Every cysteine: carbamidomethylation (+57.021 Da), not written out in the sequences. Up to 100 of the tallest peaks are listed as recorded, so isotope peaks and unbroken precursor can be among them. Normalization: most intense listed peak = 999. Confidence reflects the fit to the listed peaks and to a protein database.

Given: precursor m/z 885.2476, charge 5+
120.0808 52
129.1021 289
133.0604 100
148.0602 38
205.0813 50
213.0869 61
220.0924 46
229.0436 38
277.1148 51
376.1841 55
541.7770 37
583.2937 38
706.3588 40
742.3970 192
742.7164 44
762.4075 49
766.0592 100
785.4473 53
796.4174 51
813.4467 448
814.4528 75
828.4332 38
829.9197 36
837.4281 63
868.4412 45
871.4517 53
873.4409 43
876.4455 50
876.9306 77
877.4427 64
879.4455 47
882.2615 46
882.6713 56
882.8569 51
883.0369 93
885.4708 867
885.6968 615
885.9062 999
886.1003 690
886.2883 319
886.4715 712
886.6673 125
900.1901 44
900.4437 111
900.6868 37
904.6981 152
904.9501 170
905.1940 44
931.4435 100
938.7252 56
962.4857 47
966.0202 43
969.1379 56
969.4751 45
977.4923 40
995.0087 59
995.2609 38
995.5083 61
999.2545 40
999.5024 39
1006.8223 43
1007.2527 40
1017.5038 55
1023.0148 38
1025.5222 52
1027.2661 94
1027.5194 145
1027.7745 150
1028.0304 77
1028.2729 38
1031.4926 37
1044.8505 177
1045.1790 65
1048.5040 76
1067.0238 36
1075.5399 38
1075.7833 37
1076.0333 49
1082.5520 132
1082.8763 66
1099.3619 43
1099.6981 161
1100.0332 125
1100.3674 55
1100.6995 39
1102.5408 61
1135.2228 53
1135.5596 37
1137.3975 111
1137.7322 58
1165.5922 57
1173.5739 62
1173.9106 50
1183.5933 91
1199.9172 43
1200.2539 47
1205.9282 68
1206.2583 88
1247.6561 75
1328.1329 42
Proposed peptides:
1. KLDPAQSASRENLLEEQGSIALRQEQIDNQYHSLLELGE (about even)
Neutral mass: 4421.202 Da
Peak annotations:
ion	m/z
y1	148.0602
y2	205.0813
y14^2	829.9197
b11	1183.5933
b14^2	762.4075
b19^2	1027.5194
y7-H2O	742.3970
y8-H2O	879.4455
b11-H2O	1165.5922
b11-H2O^2	583.2937
b20-NH3^2	1075.5399
b20-NH3^2+i	1076.0333

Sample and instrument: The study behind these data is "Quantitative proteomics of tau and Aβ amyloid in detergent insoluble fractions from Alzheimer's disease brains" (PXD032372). The sample is from Homo sapiens. Conditions of this sample: material: frontal cortex; clinical group: Alzheimer's disease. Enzyme used for proteolysis: Lys-N. Which instrument and fragmentation? Orbitrap Eclipse and HCD.